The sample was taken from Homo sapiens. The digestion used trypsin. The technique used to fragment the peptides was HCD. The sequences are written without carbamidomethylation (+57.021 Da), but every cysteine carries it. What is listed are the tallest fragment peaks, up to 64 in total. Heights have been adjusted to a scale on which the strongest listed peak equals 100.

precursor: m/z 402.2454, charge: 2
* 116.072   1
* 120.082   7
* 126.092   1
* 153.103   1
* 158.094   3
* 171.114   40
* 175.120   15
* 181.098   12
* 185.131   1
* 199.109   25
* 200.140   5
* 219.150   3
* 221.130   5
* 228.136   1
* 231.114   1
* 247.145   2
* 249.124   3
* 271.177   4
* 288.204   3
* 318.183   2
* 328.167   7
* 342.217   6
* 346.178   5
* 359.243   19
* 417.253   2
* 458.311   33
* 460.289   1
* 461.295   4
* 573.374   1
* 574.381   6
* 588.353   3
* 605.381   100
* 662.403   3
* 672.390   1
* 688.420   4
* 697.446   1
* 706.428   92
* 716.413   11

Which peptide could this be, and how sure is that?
{"PTFVALR": "99%"}

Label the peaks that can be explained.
{"120.082": "Imm-F", "158.094": "y1-NH3", "171.114": "a2", "175.120": "y1", "181.098": "b2-H2O", "185.131": "int. AL", "199.109": "b2", "219.150": "int. FV-CO", "221.130": "int. TF-CO", "231.114": "int. TF-H2O", "247.145": "int. FV", "249.124": "int. TF", "271.177": "y2-NH3", "288.204": "y2", "318.183": "a3", "328.167": "b3-H2O", "342.217": "y3-NH3", "346.178": "b3", "359.243": "y3", "458.311": "y4", "588.353": "y5-NH3", "605.381": "y5", "688.420": "y6-H2O", "706.428": "y6"}

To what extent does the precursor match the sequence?
Expected m/z 402.2423; deviation +7.6 ppm.

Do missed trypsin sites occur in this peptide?
Zero.

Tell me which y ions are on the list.
y1, y2, y3, y4, y5 and y6.

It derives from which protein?
Activated CDC42 kinase 1 (TNK2, Q07912), residues 376 to 382.